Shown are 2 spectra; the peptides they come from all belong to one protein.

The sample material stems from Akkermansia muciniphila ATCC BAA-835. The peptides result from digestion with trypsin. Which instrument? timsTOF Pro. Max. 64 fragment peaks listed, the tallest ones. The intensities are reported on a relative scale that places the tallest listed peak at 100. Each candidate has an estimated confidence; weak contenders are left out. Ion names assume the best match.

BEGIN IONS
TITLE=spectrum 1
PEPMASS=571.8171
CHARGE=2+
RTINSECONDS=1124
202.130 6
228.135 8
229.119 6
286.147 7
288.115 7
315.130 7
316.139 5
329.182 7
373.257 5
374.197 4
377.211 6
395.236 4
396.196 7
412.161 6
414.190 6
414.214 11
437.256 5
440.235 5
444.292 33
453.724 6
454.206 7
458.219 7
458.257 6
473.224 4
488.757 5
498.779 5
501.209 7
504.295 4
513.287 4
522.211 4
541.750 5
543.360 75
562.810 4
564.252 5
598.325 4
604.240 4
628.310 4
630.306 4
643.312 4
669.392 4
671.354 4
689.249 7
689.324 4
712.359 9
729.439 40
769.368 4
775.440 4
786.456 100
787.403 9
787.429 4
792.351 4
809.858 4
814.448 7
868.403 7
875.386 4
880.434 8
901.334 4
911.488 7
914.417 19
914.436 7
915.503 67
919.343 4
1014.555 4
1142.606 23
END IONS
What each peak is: 228.135 b3 | 229.119 int VE | 373.257 y3 | 414.190 b5 | 414.214 int GWVA | 444.292 y4 | 458.257 y8^2+ | 498.779 y9-H2O^2+ | 543.360 y5 | 562.810 prec-H2O^2+ | 729.439 y6 | 786.456 y7 | 915.503 y8 | 1014.555 y9
Suggested sequence: GAVEGWVAVVR - very strong, 99%

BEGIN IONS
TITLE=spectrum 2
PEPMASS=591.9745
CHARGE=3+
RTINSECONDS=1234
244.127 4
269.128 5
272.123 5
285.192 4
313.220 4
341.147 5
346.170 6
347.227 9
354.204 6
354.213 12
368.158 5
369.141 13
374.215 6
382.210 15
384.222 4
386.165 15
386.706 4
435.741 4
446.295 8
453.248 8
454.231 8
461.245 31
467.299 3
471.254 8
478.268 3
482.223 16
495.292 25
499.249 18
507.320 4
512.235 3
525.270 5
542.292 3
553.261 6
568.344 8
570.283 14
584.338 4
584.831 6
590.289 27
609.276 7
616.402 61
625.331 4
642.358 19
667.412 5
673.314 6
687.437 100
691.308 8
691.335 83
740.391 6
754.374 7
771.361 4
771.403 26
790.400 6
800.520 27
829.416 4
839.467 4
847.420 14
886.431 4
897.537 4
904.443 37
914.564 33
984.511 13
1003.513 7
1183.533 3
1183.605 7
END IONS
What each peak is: 269.128 b3 | 346.170 y6^2+ | 354.213 a4 | 374.215 y3 | 382.210 b4 | 386.706 y7-H2O^2+ | 461.245 y4 | 467.299 a5 | 478.268 b5-NH3 | 495.292 b5 | 590.289 y5 | 625.331 b6-NH3 | 642.358 b6 | 691.335 y6 | 754.374 b7-NH3 | 771.403 b7 | 790.400 y7 | 829.416 y8-H2O | 847.420 y8 | 886.431 y9-H2O | 904.443 y9 | 984.511 b10 | 1003.513 y10
Suggested sequence: PGNILFEVGGVTESQAR - very strong, 99%

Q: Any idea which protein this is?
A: Large ribosomal subunit protein uL16 (rplP, B2UMT2).

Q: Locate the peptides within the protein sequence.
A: GAVEGWVAVVR (89-99), PGNILFEVGGVTESQAR (100-116).

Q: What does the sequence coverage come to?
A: 20% (28 of 140 residues).